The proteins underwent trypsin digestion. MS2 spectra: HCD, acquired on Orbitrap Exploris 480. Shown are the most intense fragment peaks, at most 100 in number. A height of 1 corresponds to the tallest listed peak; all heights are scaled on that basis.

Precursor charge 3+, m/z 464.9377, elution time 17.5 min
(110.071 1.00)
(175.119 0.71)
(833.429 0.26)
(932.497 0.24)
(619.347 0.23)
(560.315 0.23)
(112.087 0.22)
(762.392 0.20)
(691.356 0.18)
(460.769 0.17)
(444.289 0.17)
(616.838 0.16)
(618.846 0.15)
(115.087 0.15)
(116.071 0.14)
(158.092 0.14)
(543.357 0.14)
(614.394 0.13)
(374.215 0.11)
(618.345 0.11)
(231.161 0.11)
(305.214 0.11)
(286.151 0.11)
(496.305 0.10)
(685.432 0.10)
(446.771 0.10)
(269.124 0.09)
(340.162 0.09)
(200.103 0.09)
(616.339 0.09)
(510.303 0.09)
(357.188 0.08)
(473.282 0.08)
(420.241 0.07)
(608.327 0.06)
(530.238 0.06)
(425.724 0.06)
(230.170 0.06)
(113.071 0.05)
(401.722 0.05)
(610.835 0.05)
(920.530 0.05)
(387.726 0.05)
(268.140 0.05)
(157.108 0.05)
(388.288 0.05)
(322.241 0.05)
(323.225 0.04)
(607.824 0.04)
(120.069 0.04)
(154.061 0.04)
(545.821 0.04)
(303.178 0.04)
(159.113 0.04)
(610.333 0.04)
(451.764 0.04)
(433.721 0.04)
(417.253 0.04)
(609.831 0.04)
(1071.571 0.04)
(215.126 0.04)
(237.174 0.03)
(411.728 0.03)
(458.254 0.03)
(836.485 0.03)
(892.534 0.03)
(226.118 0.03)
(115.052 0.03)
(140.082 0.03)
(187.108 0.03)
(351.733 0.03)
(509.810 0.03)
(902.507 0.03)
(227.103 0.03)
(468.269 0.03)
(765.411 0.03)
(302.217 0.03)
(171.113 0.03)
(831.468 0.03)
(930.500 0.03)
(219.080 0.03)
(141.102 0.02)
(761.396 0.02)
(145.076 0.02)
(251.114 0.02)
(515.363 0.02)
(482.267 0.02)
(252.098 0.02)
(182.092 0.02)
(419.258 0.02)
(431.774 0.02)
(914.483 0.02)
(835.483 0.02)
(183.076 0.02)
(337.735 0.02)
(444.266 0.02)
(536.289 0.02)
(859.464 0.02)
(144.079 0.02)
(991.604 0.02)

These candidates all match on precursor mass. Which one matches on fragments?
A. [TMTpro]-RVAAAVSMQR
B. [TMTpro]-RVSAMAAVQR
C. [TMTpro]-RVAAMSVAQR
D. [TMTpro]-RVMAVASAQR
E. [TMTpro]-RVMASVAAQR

C, that is, [TMTpro]-RVAAMSVAQR. Per candidate, the matched b and y ions number 9 for A, 9 for B, 16 for C, 8 for D and 8 for E.

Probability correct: 0.99
Marked peaks:
y1 +R 175.119
y2 +Q 303.178
y3 +A 374.215
y4 +V 473.282
y5 +S 560.315
y6 +M 691.356
y7 +A 762.392
y8 +A 833.429
y9 +V 932.497
b1 2+ +[TMTpro]-R 231.161
b4 2+ +VAA 351.733
b5 2+ +M 417.253
b6 +S 920.530
b6 2+ 460.769
b7 2+ +V 510.303
b8 2+ +A 545.821
y1-H2O 157.108
y1-NH3 158.092
y2-NH3 286.151
y3-NH3 357.188
y9-H2O 914.483
b2-NH3 543.357
b3-NH3 614.394
b4-NH3 685.432
b6-H2O 2+ 451.764
a6 892.534
int. SV-CO 159.113
int. VA 171.113
int. SV 187.108
int. AQ 200.103
int. MS 219.080
imm. R-NH3 112.087
whole tag 305.214